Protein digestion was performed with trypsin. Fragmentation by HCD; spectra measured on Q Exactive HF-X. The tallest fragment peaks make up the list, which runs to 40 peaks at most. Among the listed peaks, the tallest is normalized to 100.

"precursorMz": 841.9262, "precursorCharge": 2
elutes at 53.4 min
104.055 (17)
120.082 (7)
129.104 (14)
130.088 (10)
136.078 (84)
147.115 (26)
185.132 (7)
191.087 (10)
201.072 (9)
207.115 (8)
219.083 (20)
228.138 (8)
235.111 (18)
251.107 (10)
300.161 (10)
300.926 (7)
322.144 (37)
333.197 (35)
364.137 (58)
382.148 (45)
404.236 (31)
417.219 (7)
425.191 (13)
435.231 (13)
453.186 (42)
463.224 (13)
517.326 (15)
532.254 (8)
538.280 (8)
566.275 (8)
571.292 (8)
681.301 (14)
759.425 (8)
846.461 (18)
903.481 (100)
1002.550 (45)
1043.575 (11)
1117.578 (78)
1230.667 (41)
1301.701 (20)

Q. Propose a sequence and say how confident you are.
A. MSYALDVGSNQLAWK [0.99]

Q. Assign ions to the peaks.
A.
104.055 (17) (imm(M))
120.082 (7) (unassigned)
129.104 (14) (y1-18)
130.088 (10) (y1-17)
136.078 (84) (imm(Y))
147.115 (26) (y1)
185.132 (7) (internal-AL)
191.087 (10) (a2)
201.072 (9) (b2-18)
207.115 (8) (internal-YA-28)
219.083 (20) (b2)
228.138 (8) (unassigned)
235.111 (18) (internal-YA)
251.107 (10) (internal-SY)
300.161 (10) (internal-ALD)
300.926 (7) (unassigned)
322.144 (37) (internal-SYA)
333.197 (35) (y2)
364.137 (58) (b3-18)
382.148 (45) (b3)
404.236 (31) (y3)
417.219 (7) (unassigned)
425.191 (13) (a4)
435.231 (13) (internal-SYAL)
453.186 (42) (b4)
463.224 (13) (internal-YALD)
517.326 (15) (y4)
532.254 (8) (unassigned)
538.280 (8) (a5)
566.275 (8) (b5)
571.292 (8) (unassigned)
681.301 (14) (b6)
759.425 (8) (y6)
846.461 (18) (y7)
903.481 (100) (y8)
1002.550 (45) (y9)
1043.575 (11) (unassigned)
1117.578 (78) (y10)
1230.667 (41) (y11)
1301.701 (20) (y12)